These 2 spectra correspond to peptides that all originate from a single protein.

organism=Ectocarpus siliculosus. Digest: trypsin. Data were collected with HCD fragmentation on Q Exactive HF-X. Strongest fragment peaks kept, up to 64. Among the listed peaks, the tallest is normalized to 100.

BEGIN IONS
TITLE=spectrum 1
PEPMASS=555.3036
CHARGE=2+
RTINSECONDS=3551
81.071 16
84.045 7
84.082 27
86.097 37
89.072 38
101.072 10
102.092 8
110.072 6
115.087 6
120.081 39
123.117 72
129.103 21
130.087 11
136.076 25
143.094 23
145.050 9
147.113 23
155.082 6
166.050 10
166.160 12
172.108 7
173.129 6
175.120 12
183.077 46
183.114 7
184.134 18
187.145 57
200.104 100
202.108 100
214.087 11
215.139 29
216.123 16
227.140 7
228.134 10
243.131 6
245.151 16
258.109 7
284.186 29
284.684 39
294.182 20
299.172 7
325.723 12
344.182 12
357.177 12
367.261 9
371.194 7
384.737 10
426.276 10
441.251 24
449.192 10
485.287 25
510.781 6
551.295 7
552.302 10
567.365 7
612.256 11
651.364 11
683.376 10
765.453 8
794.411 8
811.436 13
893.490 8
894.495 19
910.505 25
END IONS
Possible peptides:
#1 AQVQEIFFK: 99%
Annotated peaks: 84.045: imm. E-H2O | 84.082: imm. K-NH3 | 86.097: imm. L/I | 101.072: imm. Q | 120.081: imm. F | 129.103: y1-H2O | 130.087: y1-NH3 | 147.113: y1 | 172.108: a2 | 183.077: b2-NH3 | 200.104: b2 | 294.182: y2 | 299.172: b3 | 357.177: internal-VQE | 371.194: internal-QEI | 441.251: y3 | 510.781: y8-H2O^2+ | 683.376: y5 | 794.411: y6-NH3 | 811.436: y6 | 910.505: y7

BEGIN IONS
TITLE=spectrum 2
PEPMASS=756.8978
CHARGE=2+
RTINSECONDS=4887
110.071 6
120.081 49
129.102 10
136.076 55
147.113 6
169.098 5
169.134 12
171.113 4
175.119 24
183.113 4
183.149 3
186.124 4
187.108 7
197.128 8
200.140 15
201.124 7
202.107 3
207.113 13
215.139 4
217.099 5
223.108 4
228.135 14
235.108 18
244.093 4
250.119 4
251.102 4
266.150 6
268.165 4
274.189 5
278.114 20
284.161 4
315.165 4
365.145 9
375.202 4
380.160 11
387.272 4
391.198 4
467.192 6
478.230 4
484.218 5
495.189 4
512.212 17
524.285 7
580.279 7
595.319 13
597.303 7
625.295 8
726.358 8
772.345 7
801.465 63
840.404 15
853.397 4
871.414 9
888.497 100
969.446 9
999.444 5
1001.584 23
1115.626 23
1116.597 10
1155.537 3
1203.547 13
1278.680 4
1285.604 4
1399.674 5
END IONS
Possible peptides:
#1 FSYNISPMSVLVR: 99%
Annotated peaks: 120.081: imm. F | 136.076: imm. Y | 175.119: y1 | 183.113: internal-IS-H2O | 200.140: internal-NI-CO | 201.124: internal-IS | 207.113: a2 | 217.099: b2-H2O | 223.108: internal-SY-CO | 228.135: internal-NI | 235.108: b2 | 250.119: internal-YN-CO | 251.102: internal-SY | 274.189: y2 | 278.114: internal-YN | 315.165: internal-NIS | 365.145: internal-SYN | 380.160: b3-H2O | 387.272: y3 | 391.198: internal-YNI | 478.230: internal-SYNI | 484.218: a4 | 495.189: b4-NH3 | 512.212: b4 | 597.303: a5 | 625.295: b5 | 801.465: y7 | 888.497: y8 | 1001.584: y9 | 1115.626: y10 | 1278.680: y11
Likely interfering peptide: VSVQAGDDVPVSFENMASYVR, charge 3, m/z 757.36; its peaks: 187.108: b2 | 524.285: y4 | 595.319: y5 | 726.358: y6 | 772.345: b8 | 840.404: y7 | 871.414: b9 | 969.446: y8 | 1203.547: y10 | 1399.674: y12

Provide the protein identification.
RNA helicase (Esi_0028_0100, D8LK23).

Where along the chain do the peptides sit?
AQVQEIFFK (223-231), FSYNISPMSVLVR (810-822).

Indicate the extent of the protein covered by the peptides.
covered=22; length=865 residues; coverage=3%